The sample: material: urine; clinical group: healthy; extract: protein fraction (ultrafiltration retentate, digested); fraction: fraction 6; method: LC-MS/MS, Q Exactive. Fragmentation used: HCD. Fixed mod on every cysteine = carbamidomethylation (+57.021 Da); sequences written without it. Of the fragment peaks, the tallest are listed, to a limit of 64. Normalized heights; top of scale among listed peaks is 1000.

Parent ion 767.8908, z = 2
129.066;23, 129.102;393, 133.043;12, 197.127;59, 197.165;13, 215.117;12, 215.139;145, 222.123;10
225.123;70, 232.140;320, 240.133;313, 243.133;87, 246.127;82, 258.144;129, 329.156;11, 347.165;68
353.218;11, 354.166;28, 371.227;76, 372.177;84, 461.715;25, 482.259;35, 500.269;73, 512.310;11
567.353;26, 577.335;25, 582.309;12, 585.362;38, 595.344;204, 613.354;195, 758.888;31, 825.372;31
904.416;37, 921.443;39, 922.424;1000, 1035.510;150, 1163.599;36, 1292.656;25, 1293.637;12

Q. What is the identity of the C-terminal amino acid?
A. Arginine, R.

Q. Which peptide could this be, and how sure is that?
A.
- EIEKIPTTFEN[Deamidated]GR	secure

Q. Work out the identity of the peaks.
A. 232.140 is y2; 347.165 is y3; 825.372 is y7; 922.424 is y8; 461.715 is y8^2; 1035.510 is y9; 1163.599 is y10; 582.309 is y10^2; 1292.656 is y11; 243.133 is b2; 372.177 is b3; 500.269 is b4; 613.354 is b5; 215.117 is y2-NH3; 329.156 is y3-H2O; 904.416 is y8-H2O; 225.123 is b2-H2O; 354.166 is b3-H2O; 482.259 is b4-H2O; 595.344 is b5-H2O; 215.139 is a2; 585.362 is a5; 758.888 is precursor-H2O^2; 240.133 is internal-EK-H2O; 258.144 is internal-EK; 353.218 is internal-IEK-H2O; 371.227 is internal-IEK

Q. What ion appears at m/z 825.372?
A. The ion y7 gives the peak at m/z 825.372; it corresponds to the last 7 residues (TTFENGR), charge 1+.

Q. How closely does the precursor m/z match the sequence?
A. The mass error is -0.3 ppm, as the calculated m/z is 767.8910.

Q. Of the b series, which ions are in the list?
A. b2, b3, b4 and b5.

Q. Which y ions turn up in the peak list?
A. y2, y3, y7, y8, y9, y10 and y11.